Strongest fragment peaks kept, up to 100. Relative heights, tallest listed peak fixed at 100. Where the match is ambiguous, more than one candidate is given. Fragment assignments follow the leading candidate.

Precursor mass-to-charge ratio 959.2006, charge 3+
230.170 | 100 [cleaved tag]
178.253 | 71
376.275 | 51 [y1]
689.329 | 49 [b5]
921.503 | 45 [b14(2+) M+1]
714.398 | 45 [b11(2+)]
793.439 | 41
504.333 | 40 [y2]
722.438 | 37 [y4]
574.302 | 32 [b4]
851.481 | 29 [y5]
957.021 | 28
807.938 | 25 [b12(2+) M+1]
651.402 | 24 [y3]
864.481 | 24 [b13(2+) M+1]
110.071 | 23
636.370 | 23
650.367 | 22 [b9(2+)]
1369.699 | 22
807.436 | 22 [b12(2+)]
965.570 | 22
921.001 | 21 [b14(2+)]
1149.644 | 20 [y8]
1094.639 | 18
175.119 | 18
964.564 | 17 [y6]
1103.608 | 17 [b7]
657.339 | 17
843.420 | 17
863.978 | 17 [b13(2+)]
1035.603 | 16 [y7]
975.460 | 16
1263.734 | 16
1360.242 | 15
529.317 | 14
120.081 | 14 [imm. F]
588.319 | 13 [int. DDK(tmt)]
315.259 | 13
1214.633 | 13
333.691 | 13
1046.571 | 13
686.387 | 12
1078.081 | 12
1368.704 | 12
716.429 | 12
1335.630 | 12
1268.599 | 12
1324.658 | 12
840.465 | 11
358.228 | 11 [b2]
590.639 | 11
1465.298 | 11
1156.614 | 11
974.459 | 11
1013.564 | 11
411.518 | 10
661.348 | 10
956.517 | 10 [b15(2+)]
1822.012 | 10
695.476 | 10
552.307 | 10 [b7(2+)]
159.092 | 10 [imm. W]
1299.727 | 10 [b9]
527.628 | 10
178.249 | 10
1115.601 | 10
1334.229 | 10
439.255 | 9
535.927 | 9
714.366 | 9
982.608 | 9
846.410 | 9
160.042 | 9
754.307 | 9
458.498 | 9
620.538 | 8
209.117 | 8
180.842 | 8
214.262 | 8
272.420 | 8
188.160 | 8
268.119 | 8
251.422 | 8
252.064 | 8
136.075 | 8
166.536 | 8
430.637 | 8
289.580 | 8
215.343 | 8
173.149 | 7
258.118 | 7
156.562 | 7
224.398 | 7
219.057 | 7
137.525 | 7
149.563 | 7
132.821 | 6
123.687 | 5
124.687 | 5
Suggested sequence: (tmt)-GATDDK(tmt)GPVAGWINALEAFQK(tmt)
Certainty: 0.99
Modifications: a TMT 6/10/11-plex tag on the N-terminus, a TMT 6/10/11-plex tag on K6 and a TMT 6/10/11-plex tag on K21 | Molecular formula: C122[13C]12H210N29[15N]3O37 | Monoisotopic mass: 2874.5848 Da | Intensity explained: 45% | Backbone bonds with an ion: 15 of 20 | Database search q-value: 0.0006 | Species: Bos taurus | Precursor neutral mass: 2874.580 Da | Order not shown by the fragments: G1-A2, T3-D4, K6-G7, P8-V9, A10-G11

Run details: Organisms in this study: Homo sapiens and Bos taurus. Sample details: material: eye lens; extract: tryptic peptides, high-pH reversed-phase fraction; fraction: 4. Digestion of the proteins employed trypsin. Fragmentation was carried out by HCD, with Orbitrap Fusion Lumos as the instrument.